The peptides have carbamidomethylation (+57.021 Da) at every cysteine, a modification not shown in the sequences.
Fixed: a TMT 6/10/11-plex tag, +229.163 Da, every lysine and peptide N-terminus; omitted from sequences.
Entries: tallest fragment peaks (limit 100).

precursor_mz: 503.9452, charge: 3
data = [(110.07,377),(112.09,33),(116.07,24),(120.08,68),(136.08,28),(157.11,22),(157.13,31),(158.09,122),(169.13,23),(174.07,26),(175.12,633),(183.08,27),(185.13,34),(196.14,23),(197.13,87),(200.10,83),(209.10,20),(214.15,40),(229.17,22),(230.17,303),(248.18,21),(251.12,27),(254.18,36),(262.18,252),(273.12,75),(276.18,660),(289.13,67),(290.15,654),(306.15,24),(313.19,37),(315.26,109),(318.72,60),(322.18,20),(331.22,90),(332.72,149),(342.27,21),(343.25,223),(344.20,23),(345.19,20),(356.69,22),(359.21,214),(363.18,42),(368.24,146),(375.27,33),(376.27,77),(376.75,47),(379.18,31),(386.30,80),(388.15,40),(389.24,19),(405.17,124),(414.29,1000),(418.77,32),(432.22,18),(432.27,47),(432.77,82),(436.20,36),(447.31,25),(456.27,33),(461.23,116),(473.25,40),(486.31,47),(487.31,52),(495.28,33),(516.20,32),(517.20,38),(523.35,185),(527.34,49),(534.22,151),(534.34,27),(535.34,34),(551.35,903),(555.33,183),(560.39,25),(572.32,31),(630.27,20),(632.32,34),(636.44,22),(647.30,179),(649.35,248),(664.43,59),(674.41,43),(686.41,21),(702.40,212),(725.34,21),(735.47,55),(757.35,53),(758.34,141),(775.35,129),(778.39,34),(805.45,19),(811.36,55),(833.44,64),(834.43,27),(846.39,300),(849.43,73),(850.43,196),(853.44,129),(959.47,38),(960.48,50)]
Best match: IAHLAQIEDDR
How sure: almost certain, 99%
Calculated monoisotopic mass: 1508.8150 Da; Error: -0.8 ppm; Matched intensity: 67%; Backbone bonds with an ion: 10 of 10; Observed mass: 1508.814 Da
Matched peaks: {"110.07": "H immonium", "112.09": "R-17 immonium", "157.11": "y1-18", "157.13": "internal LA-28", "158.09": "y1-17", "175.12": "y1", "185.13": "internal LA", "200.10": "internal AQ", "209.10": "internal AH", "230.17": "tag ion", "273.12": "y2-17", "276.18": "b3^2", "290.15": "y2", "313.19": "internal LAQ", "315.26": "a1", "332.72": "b4^2", "343.25": "b1", "368.24": "b5^2", "379.18": "y6-18^2", "386.30": "a2", "388.15": "y3-17", "405.17": "y3", "414.29": "b2", "432.27": "b6^2", "516.20": "y4-18", "523.35": "a3", "534.22": "y4", "551.35": "b3", "630.27": "y5-17", "636.44": "a4", "647.30": "y5", "664.43": "b4", "735.47": "b5", "757.35": "y6-18", "758.34": "y6-17", "775.35": "y6", "846.39": "y7", "959.47": "y8"}

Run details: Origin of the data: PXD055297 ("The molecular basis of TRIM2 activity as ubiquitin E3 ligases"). The study's record names Homo sapiens and Mus musculus. Experimental condition: method: TMT isobaric labelling, high pH reversed-phase fractionation, nanoLC-MS/MS DDA; fraction: fraction 10. Protease: trypsin. Fragmentation by HCD.